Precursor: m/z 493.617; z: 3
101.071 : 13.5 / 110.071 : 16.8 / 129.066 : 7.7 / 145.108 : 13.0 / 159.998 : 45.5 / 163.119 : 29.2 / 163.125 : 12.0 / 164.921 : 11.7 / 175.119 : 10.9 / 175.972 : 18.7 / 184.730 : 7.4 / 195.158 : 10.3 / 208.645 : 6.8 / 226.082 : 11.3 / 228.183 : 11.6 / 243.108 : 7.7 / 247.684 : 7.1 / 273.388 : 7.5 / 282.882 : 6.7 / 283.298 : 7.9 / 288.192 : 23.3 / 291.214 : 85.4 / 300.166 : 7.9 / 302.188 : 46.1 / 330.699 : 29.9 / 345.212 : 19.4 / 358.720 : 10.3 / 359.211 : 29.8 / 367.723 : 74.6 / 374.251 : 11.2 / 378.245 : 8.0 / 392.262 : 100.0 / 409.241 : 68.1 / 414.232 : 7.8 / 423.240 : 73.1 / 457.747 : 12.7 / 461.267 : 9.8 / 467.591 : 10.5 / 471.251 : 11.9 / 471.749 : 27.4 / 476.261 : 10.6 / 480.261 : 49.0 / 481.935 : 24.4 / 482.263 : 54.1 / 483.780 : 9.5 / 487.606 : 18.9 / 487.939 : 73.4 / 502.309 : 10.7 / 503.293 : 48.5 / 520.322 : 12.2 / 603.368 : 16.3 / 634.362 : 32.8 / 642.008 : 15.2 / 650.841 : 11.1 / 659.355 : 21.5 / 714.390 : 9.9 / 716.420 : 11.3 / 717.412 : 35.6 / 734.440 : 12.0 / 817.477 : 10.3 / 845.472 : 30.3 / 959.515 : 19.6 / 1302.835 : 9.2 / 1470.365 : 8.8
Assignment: (+144.10)-K(+144.10)GEGGQNQTK(+144.10), 0.90
PTMs: an iTRAQ 4-plex tag on the N-terminus, an iTRAQ 4-plex tag on K1 and an iTRAQ 4-plex tag on K10; Elemental formula: C53[13C]9H107N18[15N]3O20; Monoisotopic mass: 1477.8214 Da; Bonds covered: 7 of 9; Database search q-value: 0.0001; Protein match: Ribosome-binding protein 1 (Rrbp1, Q99PL5); Observed mass: 1477.829 Da; Order not fixed by the main ion series: K1-E3
Peak assignments: 101.071 is imm(Q); 145.108 is tag ion; 243.108 is internal QN; 291.214 is y1; 302.188 is b3^2; 330.699 is b4^2; 359.211 is b5^2; 374.251 is y2-H2O; 392.262 is y2; 414.232 is b6-H2O^2; 423.240 is b6^2; 471.251 is b7-H2O^2; 471.749 is b7-NH3^2; 480.261 is b7^2; 487.606 is p-H2O^3; 487.939 is p-NH3^3; 502.309 is y3-H2O; 503.293 is y3-NH3; 520.322 is y3; 603.368 is b3; 634.362 is y4; 717.412 is b5; 817.477 is a6; 845.472 is b6; 959.515 is b7

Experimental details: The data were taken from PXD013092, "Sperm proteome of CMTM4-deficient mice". Taxon: Mus musculus. Sample conditions: material: sperm; itraq mix: Cmtm4 knockout and wild type. Enzyme: trypsin. The experiment used Q Exactive as its mass spectrometer.